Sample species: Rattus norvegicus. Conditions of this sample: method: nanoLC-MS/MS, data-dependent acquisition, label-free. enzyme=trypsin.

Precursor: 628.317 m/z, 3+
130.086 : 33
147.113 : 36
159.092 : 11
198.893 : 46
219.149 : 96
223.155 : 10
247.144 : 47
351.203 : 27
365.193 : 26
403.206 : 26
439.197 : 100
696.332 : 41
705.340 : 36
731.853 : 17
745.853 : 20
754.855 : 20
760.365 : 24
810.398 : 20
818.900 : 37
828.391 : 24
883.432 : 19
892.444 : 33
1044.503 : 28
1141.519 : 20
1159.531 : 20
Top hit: VFVQHIDVLENSLGFK and a calcium ion in place of two protons (+37.947 Da), position not fixed by the fragments (prob. 0.40); or anything else (prob. 0.60)
Precursor neutral mass: 1881.929 Da
Peak labels: 130.086 -> y1-NH3, 147.113 -> y1, 219.149 -> a2, 247.144 -> b2, 351.203 -> y3, 365.193 -> int(VQH), 696.332 -> y12-H2O++, 705.340 -> y12++, 760.365 -> y13-H2O++, 810.398 -> y14-NH3++, 818.900 -> y14++, 883.432 -> y15-H2O++, 892.444 -> y15++, 1044.503 -> y9, 1141.519 -> y10-H2O, 1159.531 -> y10